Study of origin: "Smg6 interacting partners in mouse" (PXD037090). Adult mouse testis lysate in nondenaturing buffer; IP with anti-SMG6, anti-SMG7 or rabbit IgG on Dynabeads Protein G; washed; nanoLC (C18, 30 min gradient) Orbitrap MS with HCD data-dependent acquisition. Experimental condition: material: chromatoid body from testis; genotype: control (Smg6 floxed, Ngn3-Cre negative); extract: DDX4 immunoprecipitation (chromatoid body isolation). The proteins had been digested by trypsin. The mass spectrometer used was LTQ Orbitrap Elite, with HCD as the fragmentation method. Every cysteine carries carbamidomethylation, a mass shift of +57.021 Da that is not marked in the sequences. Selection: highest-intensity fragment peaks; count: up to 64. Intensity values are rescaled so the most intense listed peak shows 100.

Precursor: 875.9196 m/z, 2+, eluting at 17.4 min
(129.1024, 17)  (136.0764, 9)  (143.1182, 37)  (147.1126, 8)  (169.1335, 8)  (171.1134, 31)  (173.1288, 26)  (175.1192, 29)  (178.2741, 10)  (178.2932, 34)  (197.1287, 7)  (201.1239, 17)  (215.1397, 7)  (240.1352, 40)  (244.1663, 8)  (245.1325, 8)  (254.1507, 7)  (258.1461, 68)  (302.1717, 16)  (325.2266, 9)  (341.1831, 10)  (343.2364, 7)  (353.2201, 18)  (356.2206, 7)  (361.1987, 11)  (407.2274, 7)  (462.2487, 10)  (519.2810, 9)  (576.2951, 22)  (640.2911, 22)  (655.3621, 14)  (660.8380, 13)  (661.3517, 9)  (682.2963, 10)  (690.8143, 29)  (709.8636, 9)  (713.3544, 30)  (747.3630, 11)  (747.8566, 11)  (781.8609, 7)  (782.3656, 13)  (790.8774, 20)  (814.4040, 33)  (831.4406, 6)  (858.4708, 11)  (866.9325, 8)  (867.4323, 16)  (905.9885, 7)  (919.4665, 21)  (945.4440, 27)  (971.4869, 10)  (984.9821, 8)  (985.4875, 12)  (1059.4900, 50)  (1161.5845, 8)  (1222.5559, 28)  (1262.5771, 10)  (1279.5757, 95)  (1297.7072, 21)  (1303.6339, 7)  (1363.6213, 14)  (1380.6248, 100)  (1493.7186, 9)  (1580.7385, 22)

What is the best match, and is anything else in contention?
AVSITGYNMTHNTWR [almost certain]

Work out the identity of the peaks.
y11 1380.6248
y10 1279.5757
b3 258.1461
y8 1059.4900
b3-H2O 240.1352
a2 143.1182
y6 814.4040
b2 171.1134
y5 713.3544
y1 175.1192
y11^2 690.8143
y9 1222.5559
y7 945.4440
int(SI-CO) 173.1288
y13 1580.7385
y4 576.2951
y10^2 640.2911
y13^2 790.8774
b4-H2O 353.2201
int(SI) 201.1239
p-H2O^2+i 867.4323
int(SIT) 302.1717
y13-NH3^2 782.3656
y2 361.1987
y12^2 747.3630
y3 462.2487
y11-NH3^2 682.2963
imm. Y 136.0764
y12 1493.7186
p-H2O^2 866.9325
y13-H2O^2 781.8609
int(IT) 215.1397
int(IT-H2O) 197.1287

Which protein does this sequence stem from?
Histone H1.9 (H1-9, Q9QYL0), residues 63 to 77 (other genes whose proteins hold it: 1).

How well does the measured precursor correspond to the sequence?
Using the theoretical m/z of 875.9201, one obtains an error of -0.6 ppm.

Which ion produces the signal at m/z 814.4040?
m/z 814.4040: y6, the last 6 residues (THNTWR), charge 1+.

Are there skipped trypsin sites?
No, none.